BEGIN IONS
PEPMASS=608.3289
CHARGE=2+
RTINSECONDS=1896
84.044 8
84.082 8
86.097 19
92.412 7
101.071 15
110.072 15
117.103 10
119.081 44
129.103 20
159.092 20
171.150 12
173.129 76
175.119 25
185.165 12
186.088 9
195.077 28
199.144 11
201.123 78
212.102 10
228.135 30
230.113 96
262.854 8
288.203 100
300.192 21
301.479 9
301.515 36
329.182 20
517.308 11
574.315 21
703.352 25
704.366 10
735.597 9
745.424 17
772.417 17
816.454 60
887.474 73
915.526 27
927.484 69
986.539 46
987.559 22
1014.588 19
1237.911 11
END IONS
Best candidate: TQVALEYVHR 98%
Modifications: none; Chemical formula: C54H86N16O16; Theoretical neutral mass: 1214.6408 Da; Error: +2.0 ppm; Explained intensity: 31%; Bond coverage: 5 of 9; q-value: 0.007; Species: Streptomyces peucetius; Neutral mass: 1214.643 Da; Order not shown by the fragments: T1-Q2, A4-L5, Y7-H9
Peak identities: immonium E-H2O at 84.044, immonium L/I at 86.097, immonium Q at 101.071, immonium H at 110.072, y1 at 175.119, b2-H2O at 212.102, b2 at 230.113, b3 at 329.182, y4 at 574.315, y5 at 703.352, y7 at 887.474, y8 at 986.539
Probable co-eluting peptide: TVVVAVEDRVK (2+, m/z 607.86): b2 at 201.123, b3 at 300.192, y4 at 517.308, y6 at 745.424, y7 at 816.454, y8 at 915.526, y9 at 1014.588

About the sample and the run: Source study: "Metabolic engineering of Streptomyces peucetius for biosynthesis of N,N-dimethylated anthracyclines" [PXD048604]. Sample source (organism): Streptomyces peucetius subsp. caesius. Digestion enzyme: trypsin. How were the spectra acquired? On Q Exactive HF, using HCD.